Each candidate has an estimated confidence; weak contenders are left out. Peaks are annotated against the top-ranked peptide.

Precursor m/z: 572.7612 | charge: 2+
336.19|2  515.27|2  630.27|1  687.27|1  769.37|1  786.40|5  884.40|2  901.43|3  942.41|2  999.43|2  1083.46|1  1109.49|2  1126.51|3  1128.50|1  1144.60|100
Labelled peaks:
515.27 y4+
336.19 y5++ +R
786.40 y6+ +D
901.43 y7+ +D
687.27 b7+
769.37 y6-NH3+
884.40 y7-NH3+
999.43 y8-NH3+
Proposed peptides:
1. GADDDRGPWR: 90%
Molecular formula: C47H69N17O17
Monoisotopic mass: 1143.5057 Da
Mass error: +1.8 ppm
Backbone bonds with an ion: 5 of 9
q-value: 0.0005
Source protein: Eukaryotic translation initiation factor 3 subunit A (Eif3a, P23116)
Protein positions: 1102-1111
Species: Mus musculus
Measured neutral mass: 1143.508 Da

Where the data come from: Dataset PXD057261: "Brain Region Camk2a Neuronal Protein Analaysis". Sample source (organism): Mus musculus. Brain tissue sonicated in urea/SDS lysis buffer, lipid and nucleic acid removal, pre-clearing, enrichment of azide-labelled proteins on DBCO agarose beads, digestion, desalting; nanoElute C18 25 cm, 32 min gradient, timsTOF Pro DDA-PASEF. Sample conditions: extract: BONCAT-labelled protein enrichment (DBCO beads). Digestion was done with trypsin. The mass spectrometer used for acquisition was timsTOF Pro.